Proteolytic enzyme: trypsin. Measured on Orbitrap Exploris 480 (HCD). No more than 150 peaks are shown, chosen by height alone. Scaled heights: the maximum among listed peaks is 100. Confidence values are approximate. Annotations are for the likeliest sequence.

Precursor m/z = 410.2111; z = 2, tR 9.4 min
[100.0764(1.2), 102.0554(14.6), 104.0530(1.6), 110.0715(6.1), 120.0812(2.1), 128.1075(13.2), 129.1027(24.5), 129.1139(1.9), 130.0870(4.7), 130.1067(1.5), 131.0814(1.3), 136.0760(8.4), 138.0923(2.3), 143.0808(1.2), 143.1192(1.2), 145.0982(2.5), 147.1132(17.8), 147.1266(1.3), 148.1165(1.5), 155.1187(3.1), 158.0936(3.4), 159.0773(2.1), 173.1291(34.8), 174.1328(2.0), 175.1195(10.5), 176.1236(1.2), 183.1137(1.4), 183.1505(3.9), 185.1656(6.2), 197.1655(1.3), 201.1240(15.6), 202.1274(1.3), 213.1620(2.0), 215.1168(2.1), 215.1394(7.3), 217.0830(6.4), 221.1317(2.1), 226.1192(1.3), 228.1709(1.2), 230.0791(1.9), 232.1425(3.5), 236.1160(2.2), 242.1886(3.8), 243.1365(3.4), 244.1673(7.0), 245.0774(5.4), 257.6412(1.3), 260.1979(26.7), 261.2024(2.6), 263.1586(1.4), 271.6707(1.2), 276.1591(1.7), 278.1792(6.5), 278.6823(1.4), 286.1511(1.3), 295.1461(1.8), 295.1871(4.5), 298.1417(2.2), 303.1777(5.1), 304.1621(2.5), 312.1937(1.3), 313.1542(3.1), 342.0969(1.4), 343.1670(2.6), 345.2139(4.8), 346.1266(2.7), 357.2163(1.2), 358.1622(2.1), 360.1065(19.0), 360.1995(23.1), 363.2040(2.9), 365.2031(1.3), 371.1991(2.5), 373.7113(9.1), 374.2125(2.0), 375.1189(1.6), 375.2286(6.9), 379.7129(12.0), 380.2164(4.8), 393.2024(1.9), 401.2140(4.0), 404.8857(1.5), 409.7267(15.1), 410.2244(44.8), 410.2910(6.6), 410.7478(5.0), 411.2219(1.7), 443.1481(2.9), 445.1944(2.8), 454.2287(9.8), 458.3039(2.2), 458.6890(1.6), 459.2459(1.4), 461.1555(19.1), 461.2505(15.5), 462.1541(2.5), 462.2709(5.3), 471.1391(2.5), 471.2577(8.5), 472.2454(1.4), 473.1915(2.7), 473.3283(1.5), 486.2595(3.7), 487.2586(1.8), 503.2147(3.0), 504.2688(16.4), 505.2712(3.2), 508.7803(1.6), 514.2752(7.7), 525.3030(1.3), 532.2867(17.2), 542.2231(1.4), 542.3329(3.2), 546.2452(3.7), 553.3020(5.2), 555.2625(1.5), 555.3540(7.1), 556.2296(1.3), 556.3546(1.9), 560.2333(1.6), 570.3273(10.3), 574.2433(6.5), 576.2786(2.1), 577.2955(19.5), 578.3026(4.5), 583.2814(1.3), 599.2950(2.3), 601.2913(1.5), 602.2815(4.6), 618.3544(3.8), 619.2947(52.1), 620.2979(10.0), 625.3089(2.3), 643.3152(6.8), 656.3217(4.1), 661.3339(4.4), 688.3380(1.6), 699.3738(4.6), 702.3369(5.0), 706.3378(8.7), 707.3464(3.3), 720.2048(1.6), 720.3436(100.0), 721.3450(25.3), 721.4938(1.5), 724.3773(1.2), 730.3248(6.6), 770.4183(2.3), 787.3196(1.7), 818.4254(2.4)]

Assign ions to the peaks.
147.1132 -> y1 | 260.1979 -> y2 | 375.2286 -> y3 | 504.2688 -> y4 | 619.2947 -> y5 | 720.3436 -> y6 | 201.1240 -> b2 | 445.1944 -> b4 | 129.1027 -> y1-H2O | 130.0870 -> y1-NH3 | 357.2163 -> y3-H2O | 486.2595 -> y4-H2O | 702.3369 -> y6-H2O | 183.1137 -> b2-H2O | 298.1417 -> b3-H2O | 173.1291 -> a2 | 342.0969 -> int(DED-H2O) | 346.1266 -> int(TDE) | 358.1622 -> int(EDL) | 360.1065 -> int(DED) | 461.1555 -> int(TDED) | 473.1915 -> int(DEDL) | 102.0554 -> imm. E | 130.1067 -> y1-H2O isotope | 148.1165 -> y1 isotope | 174.1328 -> a2 isotope | 202.1274 -> b2 isotope | 261.2024 -> y2 isotope | 487.2586 -> y4-H2O isotope | 505.2712 -> y4 isotope | 620.2979 -> y5 isotope | 721.3450 -> y6 isotope

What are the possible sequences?
VTDEDLK
Match probability: 99%
Another precursor seems to contribute: KLDNVEATGAGR (3+), giving 175.1195 -> y1 | 232.1425 -> y2 | 242.1886 -> b2 | 303.1777 -> y3 | 360.1995 -> y4 | 461.2505 -> y5 | 471.2577 -> b4 | 532.2867 -> y6 | 570.3273 -> b5 | 699.3738 -> b6